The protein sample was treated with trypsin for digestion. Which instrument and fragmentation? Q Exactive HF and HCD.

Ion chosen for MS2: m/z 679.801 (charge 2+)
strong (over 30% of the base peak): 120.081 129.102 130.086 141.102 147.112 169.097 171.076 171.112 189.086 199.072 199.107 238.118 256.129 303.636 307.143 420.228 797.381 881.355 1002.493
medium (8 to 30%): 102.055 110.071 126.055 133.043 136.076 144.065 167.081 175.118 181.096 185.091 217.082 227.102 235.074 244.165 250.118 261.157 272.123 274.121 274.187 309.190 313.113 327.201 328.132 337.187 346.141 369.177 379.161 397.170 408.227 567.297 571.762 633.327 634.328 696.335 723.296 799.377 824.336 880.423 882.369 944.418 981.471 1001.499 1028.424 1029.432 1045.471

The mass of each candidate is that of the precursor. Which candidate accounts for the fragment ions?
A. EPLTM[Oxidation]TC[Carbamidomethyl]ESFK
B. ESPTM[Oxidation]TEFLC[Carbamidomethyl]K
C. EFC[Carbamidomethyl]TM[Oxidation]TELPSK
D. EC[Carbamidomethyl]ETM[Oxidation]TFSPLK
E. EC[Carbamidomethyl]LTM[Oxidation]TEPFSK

Answer B: ESPTM[Oxidation]TEFLC[Carbamidomethyl]K.

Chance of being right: 99%
Fragment annotation: 147.112 y1, 307.143 y2, 420.228 y3, 567.297 y4, 696.335 y5, 797.381 y6, 944.418 y7, 1045.471 y8, 571.762 y9++, 217.082 b2, 129.102 y1-H2O, 130.086 y1-NH3, 880.423 y7-CH4SO, 981.471 y8-CH4SO, 1028.424 y8-NH3, 199.072 b2-H2O, 397.170 b4-H2O, 102.055 a1, 189.086 a2, 328.132 int PTM[Oxidation]-H2O, 346.141 int PTM[Oxidation], 723.296 int PTM[Oxidation]TEF, 120.081 imm. F, 133.043 imm. C(cam), 1029.432 y8-NH3 isotope